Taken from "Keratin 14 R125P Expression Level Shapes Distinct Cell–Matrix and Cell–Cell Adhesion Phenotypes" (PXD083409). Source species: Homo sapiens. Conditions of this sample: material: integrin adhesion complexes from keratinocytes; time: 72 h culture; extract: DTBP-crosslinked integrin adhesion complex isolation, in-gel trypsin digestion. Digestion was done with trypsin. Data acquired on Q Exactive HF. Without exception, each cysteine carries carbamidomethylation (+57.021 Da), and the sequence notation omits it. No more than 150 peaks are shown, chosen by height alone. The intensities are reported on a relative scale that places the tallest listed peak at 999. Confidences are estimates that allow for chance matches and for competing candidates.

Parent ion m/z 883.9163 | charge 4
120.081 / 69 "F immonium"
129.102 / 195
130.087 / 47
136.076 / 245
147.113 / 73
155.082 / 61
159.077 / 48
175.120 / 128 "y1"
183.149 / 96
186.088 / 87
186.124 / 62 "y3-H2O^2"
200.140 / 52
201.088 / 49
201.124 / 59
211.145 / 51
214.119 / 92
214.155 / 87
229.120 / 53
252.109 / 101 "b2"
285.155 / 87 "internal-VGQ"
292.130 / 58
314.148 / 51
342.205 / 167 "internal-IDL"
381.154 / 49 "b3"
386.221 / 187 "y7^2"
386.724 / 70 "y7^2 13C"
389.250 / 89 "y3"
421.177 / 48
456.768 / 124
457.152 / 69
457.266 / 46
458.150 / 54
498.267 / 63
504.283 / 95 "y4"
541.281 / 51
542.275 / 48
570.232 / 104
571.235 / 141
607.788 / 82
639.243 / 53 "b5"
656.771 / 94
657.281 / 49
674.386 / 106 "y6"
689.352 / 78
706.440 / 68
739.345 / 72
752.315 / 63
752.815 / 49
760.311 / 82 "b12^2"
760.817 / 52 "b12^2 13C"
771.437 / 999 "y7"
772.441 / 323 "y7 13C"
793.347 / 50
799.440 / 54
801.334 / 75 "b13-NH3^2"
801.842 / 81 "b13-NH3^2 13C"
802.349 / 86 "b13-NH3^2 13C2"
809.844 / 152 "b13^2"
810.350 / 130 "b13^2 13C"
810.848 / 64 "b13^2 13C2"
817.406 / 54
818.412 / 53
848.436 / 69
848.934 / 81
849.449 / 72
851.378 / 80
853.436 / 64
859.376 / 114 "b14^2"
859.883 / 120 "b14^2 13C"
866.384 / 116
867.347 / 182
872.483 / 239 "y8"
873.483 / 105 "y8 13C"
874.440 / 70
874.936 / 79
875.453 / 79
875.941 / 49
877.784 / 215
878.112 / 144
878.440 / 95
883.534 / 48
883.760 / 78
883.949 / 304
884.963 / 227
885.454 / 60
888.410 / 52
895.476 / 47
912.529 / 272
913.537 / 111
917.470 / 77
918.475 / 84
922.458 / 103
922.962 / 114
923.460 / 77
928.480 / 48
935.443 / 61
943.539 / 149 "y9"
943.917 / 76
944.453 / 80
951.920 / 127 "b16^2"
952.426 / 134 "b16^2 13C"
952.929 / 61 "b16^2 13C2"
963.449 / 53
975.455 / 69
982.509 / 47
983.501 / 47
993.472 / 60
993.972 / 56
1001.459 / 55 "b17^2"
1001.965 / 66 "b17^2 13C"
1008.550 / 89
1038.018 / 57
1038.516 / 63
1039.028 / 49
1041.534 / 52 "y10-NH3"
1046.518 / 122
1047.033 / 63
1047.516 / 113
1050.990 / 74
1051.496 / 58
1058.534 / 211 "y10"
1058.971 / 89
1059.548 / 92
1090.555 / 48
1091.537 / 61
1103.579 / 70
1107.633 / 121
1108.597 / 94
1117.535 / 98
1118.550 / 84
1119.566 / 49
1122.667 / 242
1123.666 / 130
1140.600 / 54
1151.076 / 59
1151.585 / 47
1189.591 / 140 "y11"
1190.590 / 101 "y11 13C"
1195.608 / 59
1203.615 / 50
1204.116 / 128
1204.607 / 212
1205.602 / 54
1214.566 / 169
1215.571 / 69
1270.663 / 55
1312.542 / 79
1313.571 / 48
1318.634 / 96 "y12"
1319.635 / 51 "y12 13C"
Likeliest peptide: NHEEEM[Oxidation]KEFSNQVVGQVNVEMDATPGIDLTR - confident, 99%
Modifications: oxidation on M6 | Calculated mass: 3531.6246 Da | Explained intensity: 35% | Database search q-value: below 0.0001 | Protein match: Keratin, type I cytoskeletal 13 (KRT13, P13646) | Species: Homo sapiens | Observed mass: 3531.636 Da | Order not fixed by the main ion series: N1-H2, M6-Q12, G15-Q16, N18-V19, G26-I27, L29-T30